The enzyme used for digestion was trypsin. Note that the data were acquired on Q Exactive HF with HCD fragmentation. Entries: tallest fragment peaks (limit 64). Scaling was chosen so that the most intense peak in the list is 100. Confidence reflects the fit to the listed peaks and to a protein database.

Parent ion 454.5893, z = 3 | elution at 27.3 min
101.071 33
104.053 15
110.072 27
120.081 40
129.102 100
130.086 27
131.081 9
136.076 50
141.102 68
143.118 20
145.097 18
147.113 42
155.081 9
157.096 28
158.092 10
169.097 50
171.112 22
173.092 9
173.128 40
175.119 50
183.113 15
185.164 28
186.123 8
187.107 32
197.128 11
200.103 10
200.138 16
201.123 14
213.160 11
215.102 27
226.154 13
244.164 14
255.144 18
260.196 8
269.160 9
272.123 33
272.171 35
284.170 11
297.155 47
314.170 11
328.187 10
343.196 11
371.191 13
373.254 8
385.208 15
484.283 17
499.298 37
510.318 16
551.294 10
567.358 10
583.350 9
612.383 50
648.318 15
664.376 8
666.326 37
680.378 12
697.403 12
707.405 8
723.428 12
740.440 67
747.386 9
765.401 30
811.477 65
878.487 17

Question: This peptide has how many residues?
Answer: Number of residues: 13.

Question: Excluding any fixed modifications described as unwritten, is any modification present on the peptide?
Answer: No, none.

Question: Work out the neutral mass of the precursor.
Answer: The value is 1360.746 Da, the product of (m/z − 1.00728) and 3.

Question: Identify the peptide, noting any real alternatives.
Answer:
1. LGVDVLVSGHTHK | confident, 99%

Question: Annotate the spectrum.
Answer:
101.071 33 ?
104.053 15 ?
110.072 27 immonium H
120.081 40 ?
129.102 100 y1-18
130.086 27 y1-17
131.081 9 ?
136.076 50 ?
141.102 68 ?
143.118 20 a2
145.097 18 ?
147.113 42 y1
155.081 9 ?
157.096 28 ?
158.092 10 ?
169.097 50 ?
171.112 22 b2
173.092 9 ?
173.128 40 ?
175.119 50 ?
183.113 15 ?
185.164 28 ?
186.123 8 ?
187.107 32 ?
197.128 11 ?
200.103 10 ?
200.138 16 ?
201.123 14 ?
213.160 11 ?
215.102 27 ?
226.154 13 ?
244.164 14 ?
255.144 18 ?
260.196 8 ?
269.160 9 ?
272.123 33 ?
272.171 35 ?
284.170 11 y2
297.155 47 ?
314.170 11 ?
328.187 10 ?
343.196 11 ?
371.191 13 ?
373.254 8 ?
385.208 15 b4
484.283 17 b5
499.298 37 ?
510.318 16 ?
551.294 10 ?
567.358 10 ?
583.350 9 ?
612.383 50 ?
648.318 15 y6-18
664.376 8 ?
666.326 37 y6
680.378 12 ?
697.403 12 ?
707.405 8 ?
723.428 12 ?
740.440 67 ?
747.386 9 y7-18
765.401 30 y7
811.477 65 ?
878.487 17 y8

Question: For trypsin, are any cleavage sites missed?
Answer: Zero.

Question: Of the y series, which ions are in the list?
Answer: y1, y2, y6, y7 and y8.

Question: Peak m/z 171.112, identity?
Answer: m/z 171.112 = b2; the first 2 residues (LG), charge 1+.

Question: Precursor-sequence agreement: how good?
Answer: Theoretical m/z 454.5894; mass error -0.2 ppm.